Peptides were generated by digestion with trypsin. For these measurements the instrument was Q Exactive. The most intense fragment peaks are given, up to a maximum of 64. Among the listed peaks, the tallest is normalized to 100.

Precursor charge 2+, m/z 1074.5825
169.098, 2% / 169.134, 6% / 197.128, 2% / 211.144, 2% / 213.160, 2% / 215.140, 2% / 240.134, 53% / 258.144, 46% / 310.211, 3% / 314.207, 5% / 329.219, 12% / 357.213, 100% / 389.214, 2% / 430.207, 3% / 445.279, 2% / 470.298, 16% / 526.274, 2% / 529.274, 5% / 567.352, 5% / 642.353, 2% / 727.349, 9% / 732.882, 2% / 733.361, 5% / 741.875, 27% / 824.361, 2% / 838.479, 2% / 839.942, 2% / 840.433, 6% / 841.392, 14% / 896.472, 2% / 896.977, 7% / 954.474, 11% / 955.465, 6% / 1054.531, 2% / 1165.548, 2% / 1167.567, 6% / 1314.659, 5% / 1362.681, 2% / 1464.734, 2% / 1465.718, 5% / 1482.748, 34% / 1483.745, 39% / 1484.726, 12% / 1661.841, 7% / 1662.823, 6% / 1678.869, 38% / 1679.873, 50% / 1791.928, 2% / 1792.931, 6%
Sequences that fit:
1. (carb)-TLVLPVPAFNVINGGSHAGNK (90%)
Monoisotopic mass: 2147.1487 Da; Intensity explained: 88%; Cleavages seen: 11 of 20; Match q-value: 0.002; Measured neutral mass: 2147.150 Da; Order not shown by the fragments: T1-L2, P7-A8, F9-V11, G14-S16, A18-K21
Peak identities: {"int. PA": 169.098, "int. PV-28": 169.134, "int. PV": 197.128, "int. LP": 211.144, "int. LV": 213.160, "b2-18": 240.134, "b2": 258.144, "int. VLP": 310.211, "a3": 329.219, "b3": 357.213, "y4": 389.214, "int. PAFN": 430.207, "b4": 470.298, "y5": 526.274, "int. PAFNV": 529.274, "b5": 567.352, "y8": 727.349, "y15-17^2": 733.361, "y15^2": 741.875, "y9-17": 824.361, "y17^2": 839.942, "y9": 841.392, "y18^2": 896.472, "y10": 954.474, "y13": 1314.659, "y15-18": 1464.734, "y15-17": 1465.718, "y15": 1482.748, "y15+i": 1483.745, "y17-17": 1661.841, "y17": 1678.869, "y17+i": 1679.873}